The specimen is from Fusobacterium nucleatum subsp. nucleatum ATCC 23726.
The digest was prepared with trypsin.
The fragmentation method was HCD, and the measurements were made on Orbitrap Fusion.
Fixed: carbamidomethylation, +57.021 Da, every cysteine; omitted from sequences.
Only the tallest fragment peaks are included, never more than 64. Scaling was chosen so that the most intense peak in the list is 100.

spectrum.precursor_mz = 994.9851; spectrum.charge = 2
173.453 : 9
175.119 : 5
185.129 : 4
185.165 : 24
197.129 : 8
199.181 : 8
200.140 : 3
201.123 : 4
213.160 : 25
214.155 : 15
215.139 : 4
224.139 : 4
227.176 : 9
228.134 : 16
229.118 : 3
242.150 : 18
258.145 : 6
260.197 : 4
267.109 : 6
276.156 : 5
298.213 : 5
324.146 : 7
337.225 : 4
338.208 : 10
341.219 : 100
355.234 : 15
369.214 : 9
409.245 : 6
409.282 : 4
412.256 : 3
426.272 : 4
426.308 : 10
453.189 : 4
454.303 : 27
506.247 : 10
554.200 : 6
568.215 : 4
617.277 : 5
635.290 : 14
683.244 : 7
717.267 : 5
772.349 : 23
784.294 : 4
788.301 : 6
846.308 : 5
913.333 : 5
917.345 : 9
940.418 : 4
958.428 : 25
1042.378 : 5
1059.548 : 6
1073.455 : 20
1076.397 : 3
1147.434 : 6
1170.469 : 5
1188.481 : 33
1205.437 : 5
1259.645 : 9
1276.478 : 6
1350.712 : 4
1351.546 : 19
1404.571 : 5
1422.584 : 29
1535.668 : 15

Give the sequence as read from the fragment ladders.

Precursor neutral mass is 1987.956 Da (m/z 994.9851, charge state 2+).

The y-ion series, read from the C-terminus, with a start of 19.018 (water plus a proton):
y2 276.156: +257.138 = maybe E + K, or R + T; order not shown
y4 506.247: +230.091 = maybe E + T, or M + V; order not shown
y5 635.290: +129.043 = E
y6 772.349: +137.059 = H
y7 958.428: +186.079 = W
y8 1073.455: +115.027 = D
y9 1188.481: +115.026 = tentatively D
y10 1351.546: +163.065 = Y
y11 1422.584: +71.038 = A
y12 1535.668: +113.084 = L/I
From the final y ion to the full peptide (MH+): 453.29 = unidentified residues

b ions, from the N-terminus, starting at a proton (1.007):
b2 213.160: +212.153 = maybe L/I + V; order not shown
b3 341.219: +128.059 = Q
b4 454.303: +113.084 = L/I

Partial sequence: (212.153 Da)QLLAY(115.026 Da)DWHE(230.091 Da)(257.138 Da). Each L may be isoleucine.

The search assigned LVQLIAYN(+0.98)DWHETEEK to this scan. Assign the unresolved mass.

Gap 212.153 -> LV (212.152)
Gap 115.026 -> N(+0.98) (115.027)
Gap 230.091 -> TE (230.090)
Gap 257.138 -> EK (257.138)
The peptide's calculated mass is 1987.953 Da.

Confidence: confident, 99%
What each peak is: y2 (276.16); y4 (506.25); y5 (635.29); y6 (772.35); y7 (958.43); y8 (1073.46); y9 (1188.48); y10 (1351.55); y11 (1422.58); y12 (1535.67); b2 (213.16); b3 (341.22); b4 (454.30); y2-18 (258.15); y5-18 (617.28); y7-18 (940.42); y9-18 (1170.47); y11-18 (1404.57); a2 (185.17); a4 (426.31); int(IA) (185.13); int(LI-28) (199.18); int(VQ-28) (200.14); int(QL-28) (214.16); int(LI) (227.18); int(VQ) (228.13); int(QL) (242.15); int(HE) (267.11); int(LIA) (298.21); int(WH) (324.15); int(QLI) (355.23); int(QLIA) (426.27); int(WHE) (453.19); int(N(+0.98)DWH) (554.20); int(DWHE) (568.22)